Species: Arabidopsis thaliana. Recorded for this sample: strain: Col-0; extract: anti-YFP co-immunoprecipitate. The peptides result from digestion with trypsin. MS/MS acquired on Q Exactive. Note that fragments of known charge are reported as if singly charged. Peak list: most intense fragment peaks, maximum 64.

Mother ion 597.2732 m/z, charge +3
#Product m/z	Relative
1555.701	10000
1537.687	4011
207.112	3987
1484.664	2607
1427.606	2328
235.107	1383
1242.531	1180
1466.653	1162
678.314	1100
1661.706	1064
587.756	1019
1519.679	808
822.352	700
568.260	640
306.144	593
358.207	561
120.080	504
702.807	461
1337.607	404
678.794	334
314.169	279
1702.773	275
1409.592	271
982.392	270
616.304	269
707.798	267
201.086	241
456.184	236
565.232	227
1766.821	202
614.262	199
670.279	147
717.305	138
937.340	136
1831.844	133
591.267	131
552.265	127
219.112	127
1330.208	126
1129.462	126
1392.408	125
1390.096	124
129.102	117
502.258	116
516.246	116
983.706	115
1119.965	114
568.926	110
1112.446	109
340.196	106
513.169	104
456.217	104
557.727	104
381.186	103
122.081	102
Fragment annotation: [(358.207, "y4"), (502.258, "y6"), (616.304, "y7"), (982.392, "y11"), (1129.462, "y12"), (565.232, "y12++"), (1242.531, "y13"), (678.314, "y14++"), (1484.664, "y15"), (1555.701, "y16"), (1702.773, "y17"), (568.260, "y17+++"), (235.107, "b2"), (306.144, "b3"), (129.102, "y1-H2O"), (340.196, "y4-H2O"), (1337.607, "y14-H2O"), (1466.653, "y15-H2O"), (1537.687, "y16-H2O"), (207.112, "a2"), (591.267, "parent-H2O+++"), (201.086, "internal AE"), (219.112, "internal FA"), (314.169, "internal AEI"), (120.080, "F immonium")]
Top hit: SFAEILFGGVDNGSPGGK, carrying a calcium ion in place of two protons (+37.947 Da) at an undetermined site (good)
Observed mass: 1788.798 Da